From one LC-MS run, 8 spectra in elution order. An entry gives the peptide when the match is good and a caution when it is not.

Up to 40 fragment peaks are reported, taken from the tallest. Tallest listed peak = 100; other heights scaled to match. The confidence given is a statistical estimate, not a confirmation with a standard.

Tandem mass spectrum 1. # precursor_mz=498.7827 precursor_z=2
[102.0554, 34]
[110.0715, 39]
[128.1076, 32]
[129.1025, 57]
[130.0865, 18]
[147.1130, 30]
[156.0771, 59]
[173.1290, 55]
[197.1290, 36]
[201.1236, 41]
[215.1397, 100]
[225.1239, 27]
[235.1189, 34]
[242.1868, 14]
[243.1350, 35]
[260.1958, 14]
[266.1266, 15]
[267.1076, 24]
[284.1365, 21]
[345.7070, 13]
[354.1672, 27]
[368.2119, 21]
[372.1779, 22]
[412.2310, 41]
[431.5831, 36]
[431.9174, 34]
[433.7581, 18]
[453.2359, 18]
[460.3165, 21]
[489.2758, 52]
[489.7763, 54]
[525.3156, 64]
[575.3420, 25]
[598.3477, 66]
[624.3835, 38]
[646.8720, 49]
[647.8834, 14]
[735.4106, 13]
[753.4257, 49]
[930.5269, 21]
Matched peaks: a1 at 102.0554, imm. H at 110.0715, y1 at 156.0771, a2 at 215.1397, b2-H2O at 225.1239, int. LK at 242.1868, b2 at 243.1350, y2-H2O at 266.1266, y2-NH3 at 267.1076, y2 at 284.1365, b3-H2O at 354.1672, y6-H2O(2+) at 368.2119, b3 at 372.1779, y3 at 412.2310, y7(2+) at 433.7581, b4-H2O at 453.2359, precursor-H2O(2+) at 489.2758, precursor-H2O(2+) isotope at 489.7763, y4 at 525.3156, y5 at 624.3835, y6-H2O at 735.4106, y6 at 753.4257
Plausible peptides:
  ELEVLKQH with an M+1 precursor	near certain, 99%

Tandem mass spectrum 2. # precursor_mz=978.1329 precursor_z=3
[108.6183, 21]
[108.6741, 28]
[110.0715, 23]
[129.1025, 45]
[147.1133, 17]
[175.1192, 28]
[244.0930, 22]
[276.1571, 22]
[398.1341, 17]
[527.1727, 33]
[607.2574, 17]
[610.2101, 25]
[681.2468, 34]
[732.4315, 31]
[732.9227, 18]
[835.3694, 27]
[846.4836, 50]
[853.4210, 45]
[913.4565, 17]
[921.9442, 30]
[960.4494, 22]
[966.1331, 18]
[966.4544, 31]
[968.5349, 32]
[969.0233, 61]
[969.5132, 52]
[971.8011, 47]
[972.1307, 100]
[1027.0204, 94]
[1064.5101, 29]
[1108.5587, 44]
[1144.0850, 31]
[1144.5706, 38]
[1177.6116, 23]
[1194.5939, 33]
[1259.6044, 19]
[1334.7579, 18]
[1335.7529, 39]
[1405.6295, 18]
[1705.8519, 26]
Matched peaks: imm. H at 110.0715, y1-H2O at 129.1025, y1 at 147.1133, b2 at 244.0930, y2 at 276.1571, b4-NH3 at 398.1341, b5-NH3 at 527.1727, y5 at 607.2574, y7 at 835.3694, y15(2+) at 853.4210, y16(2+) at 921.9442, precursor-H2O(3+) at 971.8011, precursor-NH3(3+) at 972.1307, y18(2+) at 1027.0204, y9 at 1064.5101, y19(2+) at 1108.5587, y20(2+) at 1144.0850, y10 at 1177.6116, y21(2+) at 1194.5939, y15 at 1705.8519
Plausible peptides:
  QDGNETAYPIHPSNVMITKLDESDEK with an M+1 precursor	very likely, 95%

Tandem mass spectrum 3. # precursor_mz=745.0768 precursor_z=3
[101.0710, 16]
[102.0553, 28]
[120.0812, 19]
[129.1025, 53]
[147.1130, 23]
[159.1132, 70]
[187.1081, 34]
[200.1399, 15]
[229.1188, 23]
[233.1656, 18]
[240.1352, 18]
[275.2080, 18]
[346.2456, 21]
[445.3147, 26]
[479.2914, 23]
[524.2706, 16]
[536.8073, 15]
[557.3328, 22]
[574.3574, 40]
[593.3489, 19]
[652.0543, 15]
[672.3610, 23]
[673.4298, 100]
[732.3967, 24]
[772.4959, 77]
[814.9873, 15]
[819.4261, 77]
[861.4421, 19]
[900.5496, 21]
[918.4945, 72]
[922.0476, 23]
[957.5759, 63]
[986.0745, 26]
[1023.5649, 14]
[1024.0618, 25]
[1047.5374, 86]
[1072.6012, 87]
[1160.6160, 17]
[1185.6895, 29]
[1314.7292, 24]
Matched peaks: imm. Q at 101.0710, imm. E at 102.0553, imm. F at 120.0812, y1-H2O at 129.1025, y1 at 147.1130, a2 at 159.1132, b2 at 187.1081, int. AK at 200.1399, int. VE at 229.1188, y2 at 275.2080, y3 at 346.2456, y4 at 445.3147, y9(2+) at 479.2914, b9(2+) at 524.2706, y10(2+) at 536.8073, b5 at 557.3328, y5 at 574.3574, y11(2+) at 593.3489, b6 at 672.3610, y6 at 673.4298, y7 at 772.4959, b7 at 819.4261, y8 at 900.5496, b8 at 918.4945, y9 at 957.5759, y18(2+) at 1023.5649, y18(2+) isotope at 1024.0618, b9 at 1047.5374, y10 at 1072.6012, b10 at 1160.6160, y11 at 1185.6895, y12 at 1314.7292
Plausible peptides:
  SVEKIDFVELDGQVVEVAKK with an M+1 precursor	near certain, 99%

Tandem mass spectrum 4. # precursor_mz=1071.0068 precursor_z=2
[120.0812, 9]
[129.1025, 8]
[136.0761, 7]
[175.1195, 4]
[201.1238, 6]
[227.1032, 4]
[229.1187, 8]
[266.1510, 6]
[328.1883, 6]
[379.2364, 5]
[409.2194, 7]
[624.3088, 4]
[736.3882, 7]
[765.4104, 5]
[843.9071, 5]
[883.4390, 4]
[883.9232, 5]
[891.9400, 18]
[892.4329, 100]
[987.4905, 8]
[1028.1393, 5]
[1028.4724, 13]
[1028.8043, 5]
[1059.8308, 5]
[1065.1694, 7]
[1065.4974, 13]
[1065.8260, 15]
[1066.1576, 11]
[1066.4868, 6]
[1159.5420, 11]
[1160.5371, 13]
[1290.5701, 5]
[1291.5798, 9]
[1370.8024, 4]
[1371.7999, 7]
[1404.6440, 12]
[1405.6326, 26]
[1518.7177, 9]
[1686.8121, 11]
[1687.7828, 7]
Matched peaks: imm. F at 120.0812, imm. Y at 136.0761, y1 at 175.1195, a2 at 201.1238, int. EP at 227.1032, b2 at 229.1187, int. PPA at 266.1510, int. PPAI at 379.2364, y3 at 409.2194, b7 at 736.3882, y15(2+) at 843.9071, y16-NH3(2+) at 883.9232, y16(2+) at 892.4329, y8 at 987.4905, y10 at 1159.5420, y10 isotope at 1160.5371, y11 at 1290.5701, y12 at 1405.6326, y13 at 1518.7177, y15 at 1686.8121
Plausible peptides:
  LDEPPAIN(deam)MGDYSTNISFR	likely, 80%
  LDEPPAINMGDYSTNISFR with an M+1 precursor	long shot, 10%

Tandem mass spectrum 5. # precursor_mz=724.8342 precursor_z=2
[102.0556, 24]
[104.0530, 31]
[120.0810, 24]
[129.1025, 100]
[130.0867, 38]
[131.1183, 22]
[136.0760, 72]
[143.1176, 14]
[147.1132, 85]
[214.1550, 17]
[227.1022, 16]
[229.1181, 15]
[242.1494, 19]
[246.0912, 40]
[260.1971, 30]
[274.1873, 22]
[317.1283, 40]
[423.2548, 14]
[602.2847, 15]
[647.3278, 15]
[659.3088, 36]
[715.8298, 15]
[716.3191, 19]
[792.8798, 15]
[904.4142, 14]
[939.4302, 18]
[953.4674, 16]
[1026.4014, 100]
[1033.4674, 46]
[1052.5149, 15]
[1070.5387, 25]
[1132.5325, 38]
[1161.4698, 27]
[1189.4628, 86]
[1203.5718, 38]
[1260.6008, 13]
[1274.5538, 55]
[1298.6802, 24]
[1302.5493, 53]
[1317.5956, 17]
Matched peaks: imm. E at 102.0556, imm. M at 104.0530, y1-H2O at 129.1025, y1-NH3 at 130.0867, imm. Y at 136.0760, y1 at 147.1132, int. VE at 229.1181, b2 at 246.0912, y2 at 260.1971, b3 at 317.1283, y10(2+) at 602.2847, y11(2+) at 659.3088, precursor-H2O(2+) at 715.8298, precursor-NH3(2+) at 716.3191, y7 at 904.4142, b9 at 1026.4014, y8 at 1033.4674, y9 at 1132.5325, a10 at 1161.4698, b10 at 1189.4628, y10 at 1203.5718, a11 at 1274.5538, b11 at 1302.5493
Plausible peptides:
  MNAVEQAMEYIK with a sodium ion in place of a proton (+21.982 Da); the site is not settled	very likely, 90%

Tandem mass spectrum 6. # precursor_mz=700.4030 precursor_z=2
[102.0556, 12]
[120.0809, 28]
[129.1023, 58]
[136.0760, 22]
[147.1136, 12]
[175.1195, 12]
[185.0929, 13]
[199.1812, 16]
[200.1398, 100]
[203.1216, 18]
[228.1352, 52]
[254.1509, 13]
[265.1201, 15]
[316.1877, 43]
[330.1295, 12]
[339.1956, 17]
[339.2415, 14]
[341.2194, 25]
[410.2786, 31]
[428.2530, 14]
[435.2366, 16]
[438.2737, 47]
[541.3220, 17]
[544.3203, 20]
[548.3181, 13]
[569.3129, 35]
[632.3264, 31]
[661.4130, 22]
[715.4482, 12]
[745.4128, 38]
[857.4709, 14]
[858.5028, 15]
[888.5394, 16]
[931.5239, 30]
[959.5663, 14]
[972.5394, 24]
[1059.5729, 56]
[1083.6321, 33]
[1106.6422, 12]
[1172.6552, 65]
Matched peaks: imm. E at 102.0556, y1-H2O at 129.1023, y1 at 147.1136, a2 at 200.1398, b2 at 228.1352, b3 at 341.2194, b4 at 428.2530, y6 at 632.3264, y7 at 745.4128, y8 at 858.5028, y9 at 972.5394, y10 at 1059.5729, y11 at 1172.6552
Plausible peptides:
  NILSNIIAEDVAK	very likely, 90%

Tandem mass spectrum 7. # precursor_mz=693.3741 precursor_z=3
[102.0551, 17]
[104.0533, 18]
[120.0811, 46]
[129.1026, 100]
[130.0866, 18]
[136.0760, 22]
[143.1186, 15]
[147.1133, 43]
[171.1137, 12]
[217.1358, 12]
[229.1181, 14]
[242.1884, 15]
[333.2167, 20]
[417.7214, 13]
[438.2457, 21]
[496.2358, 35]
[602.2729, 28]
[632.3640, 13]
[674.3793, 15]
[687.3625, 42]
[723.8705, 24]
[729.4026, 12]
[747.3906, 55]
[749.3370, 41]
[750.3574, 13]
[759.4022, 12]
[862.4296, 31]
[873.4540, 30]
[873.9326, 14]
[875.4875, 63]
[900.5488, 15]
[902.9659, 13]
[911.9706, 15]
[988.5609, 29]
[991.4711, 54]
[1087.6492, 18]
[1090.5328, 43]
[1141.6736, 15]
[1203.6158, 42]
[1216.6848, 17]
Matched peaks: imm. E at 102.0551, imm. F at 120.0811, y1-H2O at 129.1026, y1-NH3 at 130.0866, y1 at 147.1133, int. EV at 229.1181, int. LK at 242.1884, y3 at 333.2167, y8(2+) at 438.2457, b7(2+) at 496.2358, b4 at 602.2729, y6 at 632.3640, precursor-H2O(3+) at 687.3625, b11(2+) at 723.8705, y7 at 747.3906, b5 at 749.3370, b12(2+) at 759.4022, b6 at 862.4296, b14(2+) at 873.4540, y8 at 875.4875, y9 at 988.5609, b7 at 991.4711, y10 at 1087.6492, b8 at 1090.5328, b9 at 1203.6158, y11 at 1216.6848
Plausible peptides:
  QRW(ox)DFIEVLKDALDSVK	likely, 70%

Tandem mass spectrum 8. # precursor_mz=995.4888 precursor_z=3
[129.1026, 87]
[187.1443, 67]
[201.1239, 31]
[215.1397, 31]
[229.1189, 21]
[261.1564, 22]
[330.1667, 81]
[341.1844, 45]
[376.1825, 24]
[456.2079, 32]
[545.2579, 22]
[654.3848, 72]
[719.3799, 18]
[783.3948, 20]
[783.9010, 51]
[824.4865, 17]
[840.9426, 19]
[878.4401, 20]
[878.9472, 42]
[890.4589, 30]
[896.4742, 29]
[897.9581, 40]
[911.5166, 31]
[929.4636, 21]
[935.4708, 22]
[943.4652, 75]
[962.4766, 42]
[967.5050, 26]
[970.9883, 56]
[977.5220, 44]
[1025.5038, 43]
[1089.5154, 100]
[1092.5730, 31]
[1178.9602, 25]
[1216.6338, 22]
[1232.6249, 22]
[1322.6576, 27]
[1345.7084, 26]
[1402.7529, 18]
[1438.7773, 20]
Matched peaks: y1-H2O at 129.1026, b3 at 341.1844, b4 at 456.2079, y11(2+) at 545.2579, y20-H2O(2+) at 1025.5038, y11 at 1089.5154
Plausible peptides:
  DPKDPFSEIFKVFGMGVPM(ox)EGLGGPMGK with an M+1 precursor	long shot, 20%
  DPKDPFSEIFKVFGMGVPMEGLGGPM(ox)GK with an M+1 precursor	long shot, 15%

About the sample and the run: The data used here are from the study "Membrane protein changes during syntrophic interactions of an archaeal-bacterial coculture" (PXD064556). The study covers Nitratidesulfovibrio vulgaris str. Hildenborough and Methanococcus maripaludis S2. Conditions of this sample: treatment: monoculture; material: whole cells; medium: CCMA medium, anaerobic, 37 °C; time: stationary phase. Digested with trypsin. The fragmentation method was HCD, and the measurements were made on Orbitrap Exploris 480.